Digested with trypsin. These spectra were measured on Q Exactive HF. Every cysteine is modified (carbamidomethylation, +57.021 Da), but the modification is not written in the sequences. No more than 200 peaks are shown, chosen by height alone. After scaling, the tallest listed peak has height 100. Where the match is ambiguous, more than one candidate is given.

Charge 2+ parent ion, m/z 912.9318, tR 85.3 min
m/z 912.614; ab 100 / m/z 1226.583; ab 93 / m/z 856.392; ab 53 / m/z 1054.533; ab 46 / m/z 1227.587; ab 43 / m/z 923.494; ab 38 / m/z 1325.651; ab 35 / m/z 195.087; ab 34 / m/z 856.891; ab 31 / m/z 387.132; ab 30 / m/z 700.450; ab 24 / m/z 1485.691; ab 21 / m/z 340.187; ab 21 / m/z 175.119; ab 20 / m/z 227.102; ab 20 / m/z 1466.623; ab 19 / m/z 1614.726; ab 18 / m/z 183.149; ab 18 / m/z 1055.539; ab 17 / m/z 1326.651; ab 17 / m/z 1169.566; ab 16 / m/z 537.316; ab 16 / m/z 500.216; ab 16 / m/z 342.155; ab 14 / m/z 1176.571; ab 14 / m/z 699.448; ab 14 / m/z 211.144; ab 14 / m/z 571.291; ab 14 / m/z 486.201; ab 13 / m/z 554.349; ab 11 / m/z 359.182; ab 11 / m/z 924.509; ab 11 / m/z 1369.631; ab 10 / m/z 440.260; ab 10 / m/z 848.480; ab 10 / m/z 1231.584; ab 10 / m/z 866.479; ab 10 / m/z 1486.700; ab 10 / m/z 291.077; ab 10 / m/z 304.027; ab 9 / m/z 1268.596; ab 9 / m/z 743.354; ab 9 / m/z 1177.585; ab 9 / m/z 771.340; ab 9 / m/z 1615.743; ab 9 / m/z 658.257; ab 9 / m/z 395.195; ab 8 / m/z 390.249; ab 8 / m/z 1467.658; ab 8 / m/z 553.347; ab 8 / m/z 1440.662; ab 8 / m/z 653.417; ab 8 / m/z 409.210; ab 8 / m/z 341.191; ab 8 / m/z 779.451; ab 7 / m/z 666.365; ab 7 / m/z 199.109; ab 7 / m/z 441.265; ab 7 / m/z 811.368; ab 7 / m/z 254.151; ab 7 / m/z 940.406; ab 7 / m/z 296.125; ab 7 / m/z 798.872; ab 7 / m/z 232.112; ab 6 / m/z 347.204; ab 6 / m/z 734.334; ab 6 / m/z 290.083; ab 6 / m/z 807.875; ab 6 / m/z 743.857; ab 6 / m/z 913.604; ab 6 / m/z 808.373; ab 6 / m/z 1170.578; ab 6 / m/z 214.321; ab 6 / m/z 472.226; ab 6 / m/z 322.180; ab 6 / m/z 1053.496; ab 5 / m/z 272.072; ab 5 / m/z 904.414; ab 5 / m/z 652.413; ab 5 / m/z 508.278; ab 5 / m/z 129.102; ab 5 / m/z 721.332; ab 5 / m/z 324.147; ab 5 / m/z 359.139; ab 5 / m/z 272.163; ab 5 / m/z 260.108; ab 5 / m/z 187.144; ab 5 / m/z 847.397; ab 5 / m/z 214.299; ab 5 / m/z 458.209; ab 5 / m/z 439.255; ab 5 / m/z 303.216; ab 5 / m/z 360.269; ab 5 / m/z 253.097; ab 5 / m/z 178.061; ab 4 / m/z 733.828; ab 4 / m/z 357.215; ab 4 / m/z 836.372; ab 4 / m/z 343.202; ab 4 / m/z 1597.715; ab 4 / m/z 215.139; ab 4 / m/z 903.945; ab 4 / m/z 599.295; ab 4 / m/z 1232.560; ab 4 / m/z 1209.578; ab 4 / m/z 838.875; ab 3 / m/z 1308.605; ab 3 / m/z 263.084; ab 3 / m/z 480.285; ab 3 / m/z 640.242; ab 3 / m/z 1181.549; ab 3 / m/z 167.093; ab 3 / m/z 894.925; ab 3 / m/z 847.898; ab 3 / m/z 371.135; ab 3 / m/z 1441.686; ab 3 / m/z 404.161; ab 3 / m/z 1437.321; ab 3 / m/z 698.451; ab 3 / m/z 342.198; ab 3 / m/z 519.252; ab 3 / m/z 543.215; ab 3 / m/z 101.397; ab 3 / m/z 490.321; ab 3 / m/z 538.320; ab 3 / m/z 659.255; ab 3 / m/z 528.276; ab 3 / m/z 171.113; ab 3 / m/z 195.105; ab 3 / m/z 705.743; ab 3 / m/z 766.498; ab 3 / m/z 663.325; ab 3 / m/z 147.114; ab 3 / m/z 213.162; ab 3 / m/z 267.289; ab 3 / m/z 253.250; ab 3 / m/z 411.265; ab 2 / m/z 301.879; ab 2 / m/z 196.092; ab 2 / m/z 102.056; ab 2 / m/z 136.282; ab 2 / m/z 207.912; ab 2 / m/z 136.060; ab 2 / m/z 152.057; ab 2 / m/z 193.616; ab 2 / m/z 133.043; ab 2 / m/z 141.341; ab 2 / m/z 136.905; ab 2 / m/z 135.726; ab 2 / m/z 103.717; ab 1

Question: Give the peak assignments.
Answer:
* 175.119 = y1 +R
* 303.216 = y2 +K
* 390.249 = y3 +S
* 537.316 = y4 +F
* 666.365 = y5 +E
* 779.451 = y6 +L
* 866.479 = y7 +S
* 923.494 = y8 +G
* 1054.533 = y9 +M
* 1169.566 = y10 +D
* 1226.583 = y11 +G
* 1325.651 = y12 +V
* 663.325 = y12++
* 1485.691 = y13 +C
* 743.354 = y13++
* 1614.726 = y14 +E
* 807.875 = y14++
* 856.392 = y15++ +P
* 211.144 = b2 +LP
* 340.187 = b3 +E
* 500.216 = b4 +C
* 599.295 = b5 +V
* 771.340 = b7 +GD
* 848.480 = y7-H2O
* 519.252 = y9-NH3++
* 1209.578 = y11-NH3
* 1308.605 = y12-NH3
* 1467.658 = y13-H2O
* 734.334 = y13-H2O++
* 1597.715 = y14-NH3
* 798.872 = y14-H2O++
* 847.397 = y15-H2O++
* 322.180 = b3-H2O
* 183.149 = a2
* 472.226 = a4
* 571.291 = a5
* 903.945 = prec-H2O++
* 904.414 = prec-NH3++
* 199.109 = int. PE-CO
* 227.102 = int. PE
* 232.112 = int. CV-CO
* 260.108 = int. CV
* 272.072 = int. EC-H2O
* 290.083 = int. EC
* 387.132 = int. PEC
* 486.201 = int. PECV
* 658.257 = int. PECVGD
* 102.056 = immonium E
* 133.043 = immonium C(cam)
* 341.191 = b3 13C
* 342.198 = b3 13C2
* 538.320 = y4 13C
* 659.255 = int. PECVGD 13C
* 743.857 = y13++ 13C
* 808.373 = y14++ 13C
* 847.898 = y15-H2O++ 13C
* 856.891 = y15++ 13C
* 1055.539 = y9 13C
* 1170.578 = y10 13C
* 1227.587 = y11 13C
* 1326.651 = y12 13C
* 1486.700 = y13 13C
* 1615.743 = y14 13C

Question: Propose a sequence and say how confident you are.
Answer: LPECVGDMGSLEFSKR (0.99)

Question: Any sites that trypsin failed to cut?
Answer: The count is 1, after K15.

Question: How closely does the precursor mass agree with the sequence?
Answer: The deviation from the calculated m/z of 912.9346 is -3.0 ppm.